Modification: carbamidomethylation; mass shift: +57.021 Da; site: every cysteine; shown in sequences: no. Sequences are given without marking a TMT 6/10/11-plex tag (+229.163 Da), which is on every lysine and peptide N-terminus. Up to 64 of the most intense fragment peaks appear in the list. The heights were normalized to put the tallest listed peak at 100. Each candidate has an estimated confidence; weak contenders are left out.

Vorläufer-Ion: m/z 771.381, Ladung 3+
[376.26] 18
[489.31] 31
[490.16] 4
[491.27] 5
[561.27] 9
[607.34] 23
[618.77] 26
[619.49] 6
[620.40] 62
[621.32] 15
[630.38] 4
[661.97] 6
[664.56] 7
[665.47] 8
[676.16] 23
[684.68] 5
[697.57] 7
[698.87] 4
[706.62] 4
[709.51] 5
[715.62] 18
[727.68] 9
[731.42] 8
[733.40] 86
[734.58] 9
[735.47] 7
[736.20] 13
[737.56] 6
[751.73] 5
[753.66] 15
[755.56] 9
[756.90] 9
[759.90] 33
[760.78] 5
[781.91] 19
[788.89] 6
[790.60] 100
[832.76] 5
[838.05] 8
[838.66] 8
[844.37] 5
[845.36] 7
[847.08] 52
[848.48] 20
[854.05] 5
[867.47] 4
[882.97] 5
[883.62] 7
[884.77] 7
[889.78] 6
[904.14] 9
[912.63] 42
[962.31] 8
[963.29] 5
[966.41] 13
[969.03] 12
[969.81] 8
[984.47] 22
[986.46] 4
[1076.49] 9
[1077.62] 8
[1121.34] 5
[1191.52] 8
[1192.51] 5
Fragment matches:
376.26  y1
489.31  y2
620.40  y3
733.40  y4
848.48  y5
1076.49  y7
1191.52  y8
715.62  y10(2+)
788.89  y11(2+)
607.34  b3
736.20  b4
1121.34  b7
561.27  b7(2+)
618.77  b8(2+)
676.16  b9(2+)
790.60  b11(2+)
847.08  b12(2+)
912.63  b13(2+)
969.03  b14(2+)
966.41  b6-H2O
838.05  b12-H2O(2+)
984.47  b6 or y14(2+)
490.16  y2 13C
621.32  y3 13C
734.58  y4 13C
1077.62  y7 13C
1192.51  y8 13C
Putative peptide: DFDEFTHDNNDIMLK - almost certain
Modified residues: only the fixed ones | Calculated mass: 2311.1196 Da | Matched intensity: 70% | Backbone bonds with an ion: 11 of 14 | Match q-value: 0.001 | From protein: RIKEN cDNA 2700097O09 gene (2700097O09Rik, Q6PGK3) | Precursor neutral mass: 2311.121 Da

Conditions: Species listed for the study: Homo sapiens and Mus musculus. Sample details: material: sorted blood reticulocytes; method: TMT multiplexed, SPS-MS3 with FAIMS; fraction: BPRP fraction 09. Proteolytic enzyme: trypsin. Fragmentation technique: CID. MS2 resolution: low (0.5 m/z tolerance).